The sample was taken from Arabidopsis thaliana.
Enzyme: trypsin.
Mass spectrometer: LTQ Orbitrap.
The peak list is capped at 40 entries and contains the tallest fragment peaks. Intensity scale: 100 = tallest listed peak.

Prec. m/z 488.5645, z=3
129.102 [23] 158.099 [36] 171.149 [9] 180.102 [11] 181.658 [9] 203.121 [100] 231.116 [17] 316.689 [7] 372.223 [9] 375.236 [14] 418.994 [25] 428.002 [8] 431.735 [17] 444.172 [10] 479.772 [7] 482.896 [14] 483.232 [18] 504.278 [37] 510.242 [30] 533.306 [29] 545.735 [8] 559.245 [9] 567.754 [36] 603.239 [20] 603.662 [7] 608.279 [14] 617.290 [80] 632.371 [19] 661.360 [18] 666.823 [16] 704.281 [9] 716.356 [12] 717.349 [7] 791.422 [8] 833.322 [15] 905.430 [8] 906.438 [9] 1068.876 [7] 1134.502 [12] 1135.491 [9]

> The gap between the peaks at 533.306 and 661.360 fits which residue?
gap=128.054; residue=glutamine (Q); residue mass=128.059

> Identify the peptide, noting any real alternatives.
MVVDNDEQGSNKK
Confidence: 99%

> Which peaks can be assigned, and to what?
129.102  y1-H2O+
203.121  a2+
231.116  b2+
372.223  y3-NH3+
444.172  internal VDND
510.242  y9++
533.306  y5+
567.754  y10++
608.279  y11-H2O++
617.290  y11++
661.360  y6+
666.823  y12++
905.430  y8+
906.438  y8+ iso1
1134.502  y10+
Probable co-eluting peptide: SRDEDTEKEISR (3+, m/z 488.90): y3+ 375.236, y4+ 504.278, b5+ 603.239, y5+ 632.371, b6+ 704.281, b7+ 833.322